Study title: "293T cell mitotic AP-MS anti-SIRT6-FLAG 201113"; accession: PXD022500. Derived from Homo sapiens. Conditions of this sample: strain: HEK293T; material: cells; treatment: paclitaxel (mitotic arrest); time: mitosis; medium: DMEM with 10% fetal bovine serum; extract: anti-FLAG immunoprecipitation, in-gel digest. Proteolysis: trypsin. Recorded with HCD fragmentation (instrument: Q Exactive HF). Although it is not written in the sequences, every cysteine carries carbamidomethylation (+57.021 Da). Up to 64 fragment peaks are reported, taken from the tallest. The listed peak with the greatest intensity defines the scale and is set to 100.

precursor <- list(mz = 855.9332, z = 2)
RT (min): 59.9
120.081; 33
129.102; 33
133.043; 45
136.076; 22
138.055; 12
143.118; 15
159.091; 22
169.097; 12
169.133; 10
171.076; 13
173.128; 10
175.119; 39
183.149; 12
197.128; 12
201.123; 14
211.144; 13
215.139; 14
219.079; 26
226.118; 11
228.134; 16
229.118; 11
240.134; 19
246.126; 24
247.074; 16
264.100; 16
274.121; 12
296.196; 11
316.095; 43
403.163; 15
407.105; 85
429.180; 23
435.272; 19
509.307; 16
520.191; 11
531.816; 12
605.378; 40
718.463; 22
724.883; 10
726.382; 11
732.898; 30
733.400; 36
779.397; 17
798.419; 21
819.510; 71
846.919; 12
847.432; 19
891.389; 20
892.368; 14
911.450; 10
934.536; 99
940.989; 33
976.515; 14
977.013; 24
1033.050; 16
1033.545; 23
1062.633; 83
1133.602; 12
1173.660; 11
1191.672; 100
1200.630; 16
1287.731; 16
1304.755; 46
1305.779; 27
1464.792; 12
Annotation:
y1 +R: 175.119
y3 +FL: 435.272
y5 +GL: 605.378
y6 +L: 718.463
y7 +T: 819.510
y8 +D: 934.536
y9 +K: 1062.633
y9++: 531.816
y10 +E: 1191.672
y11 +L: 1304.755
y12 +C: 1464.792
y12++: 732.898
y13++ +M: 798.419
b2 +DM: 247.074
b3 +C: 407.105
b4 +L: 520.191
y10-H2O: 1173.660
y11-NH3: 1287.731
a2: 219.079
precursor-H2O++: 846.919
int TL-H2O: 197.128
int TL: 215.139
int CL-CO: 246.126
int CL: 274.121
int CLE: 403.163
imm. F: 120.081
imm. C(cam): 133.043
y12++ isotope: 733.400
Top candidate: DMCLEKDTLGLFLR
Confidence: 99%
Next best: n/a
Calculated mass: 1709.8481 Da; Bond coverage: 11 of 13; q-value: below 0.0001; Taxon: Homo sapiens; Observed mass: 1709.852 Da; Order not fixed by the main ion series: G10-L11, F12-L13